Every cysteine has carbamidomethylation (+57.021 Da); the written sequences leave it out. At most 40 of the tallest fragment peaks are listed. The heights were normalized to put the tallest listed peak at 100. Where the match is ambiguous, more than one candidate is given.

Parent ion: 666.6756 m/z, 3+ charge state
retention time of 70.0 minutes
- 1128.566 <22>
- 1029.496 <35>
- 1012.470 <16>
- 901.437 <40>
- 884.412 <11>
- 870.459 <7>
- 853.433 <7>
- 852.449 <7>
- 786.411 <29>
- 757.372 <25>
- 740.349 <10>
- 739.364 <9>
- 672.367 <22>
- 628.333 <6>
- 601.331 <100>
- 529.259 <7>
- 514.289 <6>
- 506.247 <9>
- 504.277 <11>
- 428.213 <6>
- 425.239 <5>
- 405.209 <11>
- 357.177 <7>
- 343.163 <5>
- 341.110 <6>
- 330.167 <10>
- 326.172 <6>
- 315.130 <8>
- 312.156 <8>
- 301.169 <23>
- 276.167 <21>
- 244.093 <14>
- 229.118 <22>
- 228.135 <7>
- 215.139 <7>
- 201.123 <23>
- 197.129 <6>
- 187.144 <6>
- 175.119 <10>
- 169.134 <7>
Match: VETLANEIVQDNAPVETR
ID confidence: 0.99
Modifications: none
Molecular formula: C84H140N24O32
Calculated mass: 1997.0065 Da
Intensity explained: 98%
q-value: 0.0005
Order taken from the database: V1-E2, L4-A5
Peak identities:
169.134 int(PV-CO)
175.119 y1
187.144 int(TL-CO)
197.129 int(PV)
201.123 a2
215.139 int(TL)
228.135 int(VQ)
229.118 b2
244.093 int(NE)
276.167 y2
301.169 y5^2
312.156 b3-H2O
315.130 int(ANE)
326.172 int(PVE)
330.167 b3
343.163 int(VQD)
357.177 int(NEI)
405.209 y3
425.239 b4-H2O
428.213 int(LANE)
504.277 y4
506.247 y9-H2O^2
514.289 b5
601.331 y5
628.333 b6
672.367 y6
739.364 b7-H2O
740.349 b7-NH3
757.372 b7
786.411 y7
852.449 b8-H2O
853.433 b8-NH3
870.459 b8
884.412 y8-NH3
901.437 y8
1012.470 y9-NH3
1029.496 y9
1128.566 y10

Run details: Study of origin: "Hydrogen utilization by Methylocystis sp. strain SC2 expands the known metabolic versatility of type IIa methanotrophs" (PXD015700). In terms of species, the sample is from Methylocystis hydrogenophila. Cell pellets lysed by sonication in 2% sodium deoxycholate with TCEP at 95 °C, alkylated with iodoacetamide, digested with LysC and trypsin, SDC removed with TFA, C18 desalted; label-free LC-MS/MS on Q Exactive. Sample details: strain: SC2; material: cells. Protein cleavage by trypsin. What were the spectra measured on? Q Exactive.